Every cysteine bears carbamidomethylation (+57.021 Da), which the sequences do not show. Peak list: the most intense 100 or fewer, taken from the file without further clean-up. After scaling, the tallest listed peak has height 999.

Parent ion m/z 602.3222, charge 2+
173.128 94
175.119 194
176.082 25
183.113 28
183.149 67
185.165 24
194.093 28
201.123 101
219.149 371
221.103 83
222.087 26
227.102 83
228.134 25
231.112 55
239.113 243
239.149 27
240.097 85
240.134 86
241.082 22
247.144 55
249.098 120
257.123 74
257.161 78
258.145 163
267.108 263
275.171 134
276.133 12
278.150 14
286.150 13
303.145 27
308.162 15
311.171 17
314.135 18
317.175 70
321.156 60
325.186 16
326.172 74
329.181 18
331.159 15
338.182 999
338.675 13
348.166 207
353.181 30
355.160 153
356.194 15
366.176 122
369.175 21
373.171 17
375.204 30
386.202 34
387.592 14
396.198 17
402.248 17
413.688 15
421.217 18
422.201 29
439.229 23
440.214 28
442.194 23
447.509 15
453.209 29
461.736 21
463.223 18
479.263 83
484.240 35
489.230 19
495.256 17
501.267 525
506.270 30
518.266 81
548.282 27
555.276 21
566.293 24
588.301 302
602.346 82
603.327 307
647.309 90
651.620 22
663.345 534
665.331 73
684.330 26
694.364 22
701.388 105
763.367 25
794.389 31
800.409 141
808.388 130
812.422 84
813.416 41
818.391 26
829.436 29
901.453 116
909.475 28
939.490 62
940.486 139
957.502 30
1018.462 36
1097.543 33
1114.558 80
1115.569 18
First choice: FVQQLSPEQK (99%)
Molecular formula: C54H86N14O17; Theoretical neutral mass: 1202.6295 Da; Precursor mass error: +0.3 ppm; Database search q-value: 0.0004; Observed mass: 1202.630 Da; Order taken from the database: F1-V2, P7-E8, Q9-K10
Identified fragments: [(275.17, "y2+"), (501.27, "y4+"), (588.30, "y5+"), (701.39, "y6+"), (829.44, "y7+"), (957.50, "y8+"), (479.26, "y8++"), (247.14, "b2+"), (375.20, "b3+"), (257.16, "y2-H2O+"), (258.15, "y2-NH3+"), (386.20, "y3-H2O+"), (484.24, "y4-NH3+"), (812.42, "y7-NH3+"), (939.49, "y8-H2O+"), (940.49, "y8-NH3+"), (219.15, "a2+"), (311.17, "QLS-H2O internal"), (314.14, "SPE internal"), (329.18, "QLS internal"), (355.16, "PEQ internal"), (356.19, "VQQ internal"), (442.19, "SPEQ internal")]

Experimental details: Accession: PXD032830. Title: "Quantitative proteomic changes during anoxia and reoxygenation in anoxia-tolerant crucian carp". Conditions of this sample: organism: Carassius carassius. Protein cleavage by trypsin. The mass spectrometer was Q Exactive.